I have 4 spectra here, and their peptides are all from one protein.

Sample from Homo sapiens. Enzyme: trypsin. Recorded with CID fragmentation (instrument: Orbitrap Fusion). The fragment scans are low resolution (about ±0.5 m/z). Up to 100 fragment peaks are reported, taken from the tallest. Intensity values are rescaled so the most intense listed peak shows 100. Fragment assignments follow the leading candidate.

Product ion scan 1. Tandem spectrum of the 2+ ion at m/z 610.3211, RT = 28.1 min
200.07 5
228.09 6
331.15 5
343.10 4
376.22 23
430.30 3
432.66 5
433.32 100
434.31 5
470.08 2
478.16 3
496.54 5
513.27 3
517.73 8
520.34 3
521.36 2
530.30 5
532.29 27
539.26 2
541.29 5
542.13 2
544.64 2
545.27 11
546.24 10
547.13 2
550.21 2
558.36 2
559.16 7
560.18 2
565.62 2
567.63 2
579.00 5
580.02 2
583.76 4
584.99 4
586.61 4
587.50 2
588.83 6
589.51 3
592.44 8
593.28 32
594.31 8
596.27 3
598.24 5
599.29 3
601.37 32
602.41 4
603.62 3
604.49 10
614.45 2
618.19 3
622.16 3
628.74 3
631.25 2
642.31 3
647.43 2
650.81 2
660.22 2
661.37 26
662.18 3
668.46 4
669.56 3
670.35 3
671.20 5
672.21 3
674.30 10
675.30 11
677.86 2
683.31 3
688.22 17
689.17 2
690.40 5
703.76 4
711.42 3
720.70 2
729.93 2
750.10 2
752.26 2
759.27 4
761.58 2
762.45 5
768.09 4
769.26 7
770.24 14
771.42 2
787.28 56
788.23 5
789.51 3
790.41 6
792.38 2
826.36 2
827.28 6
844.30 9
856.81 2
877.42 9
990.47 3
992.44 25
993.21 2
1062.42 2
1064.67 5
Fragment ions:
433.32,y2
787.28,b7
601.37,precursor-H2O^2
532.29,y3
661.37,y4
992.44,y7
376.22,y1
688.22,b6
770.24,b7-NH3
844.30,b8
877.42,y6
559.16,b5
769.26,b7-H2O
827.28,b8-NH3
790.41,y5
228.09,b2
200.07,a2
434.31,y2 iso1
671.20,b6-NH3
788.23,b7 iso1
343.10,b3
662.18,y4 iso1
672.21,b6-NH3 iso1
771.42,b7-NH3 iso1
560.18,b5 iso1
689.17,b6 iso1
Match: NIDSEEVGK(tmt)
ID confidence: almost certain
Not ruled out: -

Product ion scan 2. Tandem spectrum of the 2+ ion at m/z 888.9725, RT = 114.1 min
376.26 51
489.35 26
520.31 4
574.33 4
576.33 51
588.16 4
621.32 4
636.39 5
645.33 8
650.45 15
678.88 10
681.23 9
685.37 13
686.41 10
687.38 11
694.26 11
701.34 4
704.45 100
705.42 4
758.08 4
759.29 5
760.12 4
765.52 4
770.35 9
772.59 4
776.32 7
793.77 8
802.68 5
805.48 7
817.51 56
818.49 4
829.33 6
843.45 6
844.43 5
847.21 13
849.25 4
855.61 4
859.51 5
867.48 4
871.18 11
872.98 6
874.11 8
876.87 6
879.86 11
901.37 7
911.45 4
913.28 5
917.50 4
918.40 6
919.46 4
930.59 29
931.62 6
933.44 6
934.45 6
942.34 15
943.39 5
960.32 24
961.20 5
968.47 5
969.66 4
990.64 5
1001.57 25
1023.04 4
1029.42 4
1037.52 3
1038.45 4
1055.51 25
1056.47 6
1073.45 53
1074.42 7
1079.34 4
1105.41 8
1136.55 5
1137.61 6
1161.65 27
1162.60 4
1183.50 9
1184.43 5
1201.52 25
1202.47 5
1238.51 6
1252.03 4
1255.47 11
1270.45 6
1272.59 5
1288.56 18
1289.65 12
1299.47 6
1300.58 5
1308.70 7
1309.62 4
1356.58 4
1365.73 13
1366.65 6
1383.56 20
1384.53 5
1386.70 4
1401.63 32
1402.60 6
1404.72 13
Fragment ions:
704.45,y4
817.51,y5
1073.45,b10
576.33,y3
376.26,y1
1401.63,b13
930.59,y6
1161.65,y8
489.35,y2
1201.52,b11
1001.57,y7
1055.51,b10-H2O
960.32,b9
1383.56,b13-H2O
1288.56,b12
942.34,b9-H2O
1404.72,y10
847.21,b8
687.38,y4-NH3
879.86,precursor-H2O^2
1183.50,b11-H2O
645.33,y9^2
1074.42,b10 iso1
776.32,b7
1270.45,b12-H2O
829.33,b8-H2O
931.62,y6 iso1
1402.60,b13 iso1
961.20,b9 iso1
1202.47,b11 iso1
1162.60,y8 iso1
705.42,y4 iso1
588.16,a6
818.49,y5 iso1
1386.70,y10-H2O
Match: GDSIDQC(cam)ALIQSIK(tmt)
ID confidence: almost certain
Not ruled out: -

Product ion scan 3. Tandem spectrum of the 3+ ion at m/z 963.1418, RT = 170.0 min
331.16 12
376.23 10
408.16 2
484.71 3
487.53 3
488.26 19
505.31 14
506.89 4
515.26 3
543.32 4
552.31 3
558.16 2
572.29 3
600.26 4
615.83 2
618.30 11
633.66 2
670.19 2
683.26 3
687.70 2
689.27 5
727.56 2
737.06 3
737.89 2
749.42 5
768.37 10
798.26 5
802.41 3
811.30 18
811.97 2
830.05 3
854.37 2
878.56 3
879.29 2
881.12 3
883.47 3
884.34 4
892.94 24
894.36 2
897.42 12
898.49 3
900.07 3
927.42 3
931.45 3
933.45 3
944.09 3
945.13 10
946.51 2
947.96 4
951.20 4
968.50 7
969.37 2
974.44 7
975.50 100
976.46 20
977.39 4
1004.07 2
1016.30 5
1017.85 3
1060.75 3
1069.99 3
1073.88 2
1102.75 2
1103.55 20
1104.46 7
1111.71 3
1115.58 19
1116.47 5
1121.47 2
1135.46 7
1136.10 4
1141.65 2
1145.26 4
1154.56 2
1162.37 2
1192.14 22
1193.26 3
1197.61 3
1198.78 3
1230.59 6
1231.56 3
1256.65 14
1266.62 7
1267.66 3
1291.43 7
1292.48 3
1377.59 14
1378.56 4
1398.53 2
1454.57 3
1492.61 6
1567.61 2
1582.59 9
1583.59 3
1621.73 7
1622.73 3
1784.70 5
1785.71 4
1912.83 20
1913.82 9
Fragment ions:
975.50,y6
892.94,b14^2
1192.14,b19^2
1912.83,b15
976.46,y6 iso1
1103.55,y7
488.26,y2-NH3 or y6^2
1115.58,b9
811.30,b13^2
505.31,y2
1256.65,b20^2
1377.59,b11
897.42,b7
331.16,b1
618.30,y3
768.37,b6
376.23,y1
1913.82,b15 iso1
1104.46,y7 iso1
1621.73,b13
1135.46,b18^2
1266.62,y8
968.50,b8
1116.47,b9 iso1
749.42,y4
1784.70,b14
1378.56,b11 iso1
1785.71,b14 iso1
515.26,b3
1267.66,y8 iso1
1622.73,b13 iso1
572.29,b4
898.49,b7 iso1
1069.99,b17^2
615.83,b10^2
969.37,b8 iso1
Match: (tmt)-TPSGPVEAFDFDEYQPEMLEK(tmt)
ID confidence: almost certain
Not ruled out: -

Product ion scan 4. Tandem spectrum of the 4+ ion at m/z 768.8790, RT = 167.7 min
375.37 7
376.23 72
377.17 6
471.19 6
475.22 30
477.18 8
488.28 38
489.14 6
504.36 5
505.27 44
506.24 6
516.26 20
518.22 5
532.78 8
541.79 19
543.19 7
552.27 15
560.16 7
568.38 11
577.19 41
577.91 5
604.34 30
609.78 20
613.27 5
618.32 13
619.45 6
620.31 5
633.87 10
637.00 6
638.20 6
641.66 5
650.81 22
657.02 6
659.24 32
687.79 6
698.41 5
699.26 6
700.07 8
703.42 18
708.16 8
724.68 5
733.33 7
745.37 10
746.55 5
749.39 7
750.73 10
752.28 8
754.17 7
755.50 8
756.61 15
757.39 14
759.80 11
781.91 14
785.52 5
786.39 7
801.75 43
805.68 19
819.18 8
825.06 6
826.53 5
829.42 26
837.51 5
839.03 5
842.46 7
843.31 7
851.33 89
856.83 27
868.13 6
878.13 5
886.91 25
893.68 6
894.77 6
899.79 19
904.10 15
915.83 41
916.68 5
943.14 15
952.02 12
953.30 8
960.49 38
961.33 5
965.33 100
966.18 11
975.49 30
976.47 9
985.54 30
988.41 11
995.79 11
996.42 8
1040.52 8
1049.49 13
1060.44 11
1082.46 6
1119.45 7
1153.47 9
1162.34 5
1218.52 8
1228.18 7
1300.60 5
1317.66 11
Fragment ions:
376.23,y1
505.27,y2
960.49,y13^2
488.28,a3
975.49,y6
985.54,b16^2
829.42,y11^2
886.91,y12^2
650.81,b11^2
516.26,b3
552.27,y7^2
904.10,b15^2
781.91,b13^2
618.32,y3
1049.49,b17^2
995.79,y14^2
1060.44,y15^2
633.87,y8^2
976.47,y6 iso1
1153.47,b10
1040.52,b17-H2O^2
749.39,y4
1228.18,b20^2
1082.46,b9
377.17,y1 iso1
506.24,y2 iso1
619.45,y3 iso1
1300.60,b11
613.27,b4
Match: (tmt)-ANTPSGPVEAFDFDEYQPEMLEK(tmt)
ID confidence: almost certain
Not ruled out: -

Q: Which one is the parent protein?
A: Collagen alpha-3(VI) chain (COL6A3, P12111).